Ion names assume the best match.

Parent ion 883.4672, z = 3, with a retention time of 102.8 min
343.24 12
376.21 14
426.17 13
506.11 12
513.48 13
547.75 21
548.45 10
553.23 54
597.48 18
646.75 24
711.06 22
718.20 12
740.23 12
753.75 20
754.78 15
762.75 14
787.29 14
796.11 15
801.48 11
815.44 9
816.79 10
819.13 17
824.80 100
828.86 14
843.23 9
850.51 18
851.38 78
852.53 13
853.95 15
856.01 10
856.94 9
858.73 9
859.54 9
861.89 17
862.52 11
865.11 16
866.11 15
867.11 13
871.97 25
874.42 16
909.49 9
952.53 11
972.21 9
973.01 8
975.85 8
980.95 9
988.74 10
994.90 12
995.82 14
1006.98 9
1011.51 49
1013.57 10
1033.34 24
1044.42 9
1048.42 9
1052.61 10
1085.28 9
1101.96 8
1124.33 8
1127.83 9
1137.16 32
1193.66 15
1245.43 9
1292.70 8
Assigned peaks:
  376.21 y1+
  851.38 y5+
  426.17 y5++
  1011.51 y6+
  1048.42 y16++
  343.24 b1+
  553.23 b3+
  909.49 b6+
  1193.66 b9+
  597.48 b9++
  1137.16 b18++
  852.53 y5+ isotope
Potential peptides:
1. [TMT6plex]-IPIPC[Carbamidomethyl]VNAVDSELC[Carbamidomethyl]PTNYK[TMT6plex], firm
Modifications: a TMT 6/10/11-plex tag on the N-terminus, carbamidomethylation on C5, carbamidomethylation on C14 and a TMT 6/10/11-plex tag on K19; Molecular formula: C111[13C]8H192N26[15N]2O35S2; Share of listed intensity explained: 30%; Bond coverage: 7 of 18; Taxon: Mus musculus; Residues the ladder does not order: P2-I3, P4-V6, N7-V9, D10-L13, P15-Y18

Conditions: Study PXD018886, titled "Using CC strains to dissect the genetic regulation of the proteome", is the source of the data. The sample derives from Mus musculus. Liver lysed in urea/EPPS, reduced, alkylated, Lys-C/trypsin digested, TMT11plex labelled with pooled reference channel, basic pH reversed-phase fractionation (12 of 24 fractions), nanoLC on Accucore C18, Orbitrap Fusion Lumos SPS-MS3. The sample: material: liver; strain: Collaborative Cross inbred strains (mixed); mixed: 10 Collaborative Cross mice of both sexes plus pooled reference channel. Protease: trypsin. Instrument: Orbitrap Fusion Lumos (fragmentation by CID). The fragment scans are low resolution (about ±0.5 m/z).